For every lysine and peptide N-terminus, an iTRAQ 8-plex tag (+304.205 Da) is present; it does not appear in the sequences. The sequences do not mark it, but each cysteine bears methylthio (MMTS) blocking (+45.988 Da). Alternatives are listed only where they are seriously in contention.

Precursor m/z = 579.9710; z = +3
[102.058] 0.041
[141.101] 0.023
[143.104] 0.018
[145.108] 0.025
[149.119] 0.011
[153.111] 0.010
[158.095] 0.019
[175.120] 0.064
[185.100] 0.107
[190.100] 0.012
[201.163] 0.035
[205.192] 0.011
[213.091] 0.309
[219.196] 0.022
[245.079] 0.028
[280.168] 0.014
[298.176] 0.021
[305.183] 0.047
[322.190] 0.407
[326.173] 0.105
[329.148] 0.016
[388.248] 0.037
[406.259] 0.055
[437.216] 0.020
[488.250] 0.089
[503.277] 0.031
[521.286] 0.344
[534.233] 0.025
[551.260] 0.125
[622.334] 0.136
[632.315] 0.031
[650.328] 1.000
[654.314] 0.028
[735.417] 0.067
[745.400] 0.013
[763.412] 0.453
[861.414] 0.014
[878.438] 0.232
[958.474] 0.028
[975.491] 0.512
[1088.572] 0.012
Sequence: TDEIPQ[Deamidated]VVNDFR
Chance of being right: 0.45
Other contenders: TDEIPQVVN[Deamidated]DFR 0.15; another sequence or form 0.40
Measured neutral mass: 1736.891 Da
Assigned peaks (first sequence): y1 at 175.120, y2 at 322.190, y3 at 437.216, y4 at 551.260, y7 at 878.438, y8 at 975.491, y8^2 at 488.250, b1 at 406.259, b2 at 521.286, b3 at 650.328, b4 at 763.412, b7 at 1088.572, y1-NH3 at 158.095, y4-NH3 at 534.233, y7-NH3 at 861.414, y8-NH3 at 958.474, b2-H2O at 503.277, b3-H2O at 632.315, b4-H2O at 745.400, a3 at 622.334, a4 at 735.417, int(DE) at 245.079, int(PQ[Deamidated]V) at 326.173, int(VND) at 329.148, int(PQ[Deamidated]VVND) at 654.314

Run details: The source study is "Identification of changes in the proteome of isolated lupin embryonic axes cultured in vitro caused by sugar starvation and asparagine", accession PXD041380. Species in the dataset: Lupinus albus and Lupinus mutabilis. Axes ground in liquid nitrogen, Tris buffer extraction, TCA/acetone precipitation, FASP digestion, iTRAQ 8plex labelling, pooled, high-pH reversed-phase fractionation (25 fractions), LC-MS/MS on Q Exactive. Experimental condition: material: embryonic axes; time: 96 h in vitro culture; medium: Heller medium. Digestion protease: trypsin. The data come from Q Exactive.